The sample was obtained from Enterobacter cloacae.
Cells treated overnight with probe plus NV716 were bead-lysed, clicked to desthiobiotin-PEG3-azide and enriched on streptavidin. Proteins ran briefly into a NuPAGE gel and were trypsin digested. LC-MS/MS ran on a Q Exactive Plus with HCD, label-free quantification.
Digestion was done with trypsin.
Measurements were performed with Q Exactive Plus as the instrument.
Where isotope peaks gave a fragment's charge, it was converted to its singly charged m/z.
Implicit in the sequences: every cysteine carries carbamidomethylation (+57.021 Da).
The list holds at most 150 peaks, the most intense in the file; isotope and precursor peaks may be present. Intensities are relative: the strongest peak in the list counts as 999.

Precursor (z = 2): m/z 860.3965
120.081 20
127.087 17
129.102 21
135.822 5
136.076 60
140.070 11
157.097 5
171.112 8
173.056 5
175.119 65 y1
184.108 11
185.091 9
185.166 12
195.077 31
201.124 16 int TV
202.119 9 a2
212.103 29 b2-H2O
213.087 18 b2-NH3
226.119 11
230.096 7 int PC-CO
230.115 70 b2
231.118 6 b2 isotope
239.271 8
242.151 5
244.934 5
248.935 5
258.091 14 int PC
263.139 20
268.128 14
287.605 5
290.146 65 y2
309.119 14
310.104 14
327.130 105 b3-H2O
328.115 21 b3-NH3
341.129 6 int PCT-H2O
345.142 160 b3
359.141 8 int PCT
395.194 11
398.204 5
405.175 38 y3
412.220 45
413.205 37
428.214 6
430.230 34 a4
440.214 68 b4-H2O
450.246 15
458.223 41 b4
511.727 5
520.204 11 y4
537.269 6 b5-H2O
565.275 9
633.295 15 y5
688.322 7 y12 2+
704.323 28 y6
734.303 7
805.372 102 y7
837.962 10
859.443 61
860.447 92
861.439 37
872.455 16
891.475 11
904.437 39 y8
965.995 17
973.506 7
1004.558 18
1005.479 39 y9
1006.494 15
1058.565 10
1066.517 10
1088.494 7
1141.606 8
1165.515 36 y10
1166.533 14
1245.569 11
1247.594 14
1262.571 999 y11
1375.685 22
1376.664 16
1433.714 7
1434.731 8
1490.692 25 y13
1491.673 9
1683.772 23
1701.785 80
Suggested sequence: QTDIPCTVTALDDDR
Conf.: almost certain
Mods: only the fixed ones; Theoretical neutral mass: 1718.7781 Da; Precursor mass error: +0.2 ppm; Explained intensity: 68%; Bond coverage: 13 of 14; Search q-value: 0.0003; Protein match: tRNA-specific 2-thiouridylase MnmA (mnmA, A0A6S5JTJ5); Protein's organism: Enterobacter cloacae; Neutral mass: 1718.778 Da; Order not shown by the fragments: Q1-T2